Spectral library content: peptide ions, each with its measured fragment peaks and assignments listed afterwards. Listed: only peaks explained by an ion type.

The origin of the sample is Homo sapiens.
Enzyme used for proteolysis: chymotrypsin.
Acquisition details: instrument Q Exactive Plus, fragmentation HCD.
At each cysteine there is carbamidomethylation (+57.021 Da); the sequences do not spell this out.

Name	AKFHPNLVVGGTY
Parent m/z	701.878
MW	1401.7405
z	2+
110.071 : 31% immonium H
120.081 : 47% immonium F
136.076 : 71% immonium Y
159.076 : 10% internal GT
182.081 : 100% y1
212.102 : 12% internal PN
216.098 : 33% internal GGT
265.120 : 40% y2-H2O
283.128 : 49% y2
315.165 : 13% internal VGGT
322.139 : 23% y3-H2O
325.186 : 19% internal PNL
379.160 : 64% y4-H2O
404.726 : 12% b7^2
424.255 : 14% internal PNLV
454.260 : 25% b8^2
456.269 : 16% a4
478.228 : 15% y5-H2O
484.266 : 42% b4
496.238 : 15% y5
692.869 : 12% precursor-H2O^2
808.438 : 16% b7
879.523 : 12% a8
907.515 : 51% b8
1006.581 : 56% b9
1120.616 : 30% b11
1203.651 : 13% b12-H2O
Match confidence: confident

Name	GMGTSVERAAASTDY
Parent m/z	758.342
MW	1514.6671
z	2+
104.053 : 12% immonium M
131.082 : 12% internal GT-CO
136.076 : 42% immonium Y
143.081 : 42% internal AA
159.076 : 26% internal GT
161.074 : 51% a2
171.076 : 21% internal TS-H2O
182.081 : 74% y1
189.069 : 42% b2
189.087 : 20% internal TS
217.082 : 45% internal TD
246.090 : 14% b3
279.097 : 17% y2-H2O
286.103 : 27% internal STD-H2O
297.108 : 100% y2
304.113 : 26% internal STD
347.139 : 15% b4
398.155 : 21% y3
485.181 : 14% y4
610.283 : 23% b13^2
818.377 : 14% b8
854.394 : 14% y8
889.419 : 18% b9
932.461 : 19% a10
960.458 : 51% b10
983.439 : 34% y9
1003.498 : 29% a11
1031.494 : 67% b11
1082.512 : 21% y10
1118.524 : 28% b12
1169.541 : 38% y11
1219.568 : 18% b13
1327.612 : 23% y13
1334.599 : 21% b14
Match confidence: confident